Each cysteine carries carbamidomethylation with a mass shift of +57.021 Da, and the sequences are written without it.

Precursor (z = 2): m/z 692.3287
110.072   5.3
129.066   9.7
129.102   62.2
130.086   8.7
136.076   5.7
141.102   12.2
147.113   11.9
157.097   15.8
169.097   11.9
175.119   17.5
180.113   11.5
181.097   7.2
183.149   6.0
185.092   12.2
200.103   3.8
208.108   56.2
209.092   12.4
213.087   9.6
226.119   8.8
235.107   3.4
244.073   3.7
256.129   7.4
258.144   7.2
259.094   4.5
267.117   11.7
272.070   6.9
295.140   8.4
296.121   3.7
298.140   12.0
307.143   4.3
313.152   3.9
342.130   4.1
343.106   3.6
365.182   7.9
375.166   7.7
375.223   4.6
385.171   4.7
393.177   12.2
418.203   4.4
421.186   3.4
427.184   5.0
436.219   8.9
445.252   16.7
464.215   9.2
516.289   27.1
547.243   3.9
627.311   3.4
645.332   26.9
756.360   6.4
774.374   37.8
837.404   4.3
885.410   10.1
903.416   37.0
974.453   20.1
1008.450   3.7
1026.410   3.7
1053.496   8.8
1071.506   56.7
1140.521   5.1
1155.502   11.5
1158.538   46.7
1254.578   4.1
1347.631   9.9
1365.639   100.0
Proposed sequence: QPSPAEEEAGGGVR
Probability correct: 99%
Runners-up: -
Theoretical neutral mass: 1382.6426 Da
Matched intensity: 67%
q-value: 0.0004
Measured neutral mass: 1382.643 Da
Order taken from the database: Q1-P2, G10-V13
Peak assignments:
ion	m/z
internal GV-CO	129.102
y11	1071.506
b2-H2O	208.108
y12	1158.538
y8	774.374
y9	903.416
y6	516.289
y7	645.332
y10	974.453
y1	175.119
y5	445.252
internal GV	157.097
b2-NH3	209.092
internal PS	185.092
internal PA-CO	141.102
b4-NH3	393.177
internal PAE	298.140
internal PA	169.097
y9-H2O	885.410
internal AG	129.066
b5-NH3	464.215
y11-H2O	1053.496
b2	226.119
b3-H2O	295.140
internal SPA	256.129
y8-H2O	756.360
y12-H2O	1140.521
internal PAEE	427.184
internal SPAE	385.171
internal EE	259.094
b3	313.152
b3-NH3	296.121

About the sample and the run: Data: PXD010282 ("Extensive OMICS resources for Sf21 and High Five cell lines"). The study's record names Spodoptera frugiperda and Trichoplusia ni. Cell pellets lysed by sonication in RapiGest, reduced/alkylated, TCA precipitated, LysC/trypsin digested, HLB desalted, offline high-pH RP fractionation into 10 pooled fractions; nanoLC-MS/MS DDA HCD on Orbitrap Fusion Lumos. Experimental condition: strain: Sf21; material: cells; extract: tryptic peptides, high pH reversed-phase prefractionated; method: MaxQuant Andromeda peak list, HCD FTMS. Cleaved with trypsin. Processing: isotope clusters collapsed and converted to charge 1; other peaks left as measured.